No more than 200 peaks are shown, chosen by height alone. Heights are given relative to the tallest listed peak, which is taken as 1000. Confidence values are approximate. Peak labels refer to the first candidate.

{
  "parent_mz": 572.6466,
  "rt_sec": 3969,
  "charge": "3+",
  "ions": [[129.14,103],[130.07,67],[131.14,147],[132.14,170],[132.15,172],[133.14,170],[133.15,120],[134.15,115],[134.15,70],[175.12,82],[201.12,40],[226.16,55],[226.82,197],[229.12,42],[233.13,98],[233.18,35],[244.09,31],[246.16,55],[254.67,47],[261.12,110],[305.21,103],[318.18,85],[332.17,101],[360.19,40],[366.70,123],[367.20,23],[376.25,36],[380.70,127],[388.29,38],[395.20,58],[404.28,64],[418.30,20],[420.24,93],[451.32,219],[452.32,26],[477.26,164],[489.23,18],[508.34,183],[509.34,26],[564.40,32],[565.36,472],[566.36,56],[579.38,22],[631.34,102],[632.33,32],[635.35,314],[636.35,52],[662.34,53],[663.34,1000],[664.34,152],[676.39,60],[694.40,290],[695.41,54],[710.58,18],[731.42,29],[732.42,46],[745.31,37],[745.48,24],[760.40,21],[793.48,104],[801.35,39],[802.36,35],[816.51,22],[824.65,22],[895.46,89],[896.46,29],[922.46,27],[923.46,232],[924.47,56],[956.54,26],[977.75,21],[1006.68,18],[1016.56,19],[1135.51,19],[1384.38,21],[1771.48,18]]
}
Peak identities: 129.14: tag reporter; 131.14: tag reporter; 132.14: tag reporter; 132.15: tag reporter; 133.14: tag reporter; 133.15: tag reporter; 134.15: tag reporter; 134.15: tag reporter; 201.12: VE-CO internal; 226.16: y1^2; 229.12: VE internal; 233.13: PY-CO internal; 244.09: EGG internal; 254.67: y2^2; 261.12: PY internal; 305.21: tag ion; 360.19: PYV internal; 420.24: b1; 451.32: y1; 452.32: y1 iso1; 477.26: b2; 489.23: PYVE internal; 508.34: y2; 509.34: y2 iso1; 565.36: y3; 566.36: y3 iso1; 635.35: a3; 636.35: a3 iso1; 663.34: b3; 664.34: b3 iso1; 676.39: y4-H2O; 694.40: y4; 695.41: y4 iso1; 760.40: b4; 793.48: y5; 895.46: a5; 896.46: a5 iso1; 923.46: b5; 924.47: b5 iso1; 956.54: y6
Possible sequences:
#1 (+304.21)-DGWPYVEGGK(+304.21) [almost certain]
Modifications: a TMTpro tag on the N-terminus and a TMTpro tag on K10 | Chemical formula: C67[13C]14H120N14[15N]4O22 | Calculated mass: 1714.9176 Da | Error: +0.2 ppm | Cleavages seen: 9 of 9 | Neutral mass: 1714.918 Da | Residues whose order the peaks leave open: none

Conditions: Proteins were digested with trypsin. Instrument: Orbitrap Fusion Lumos.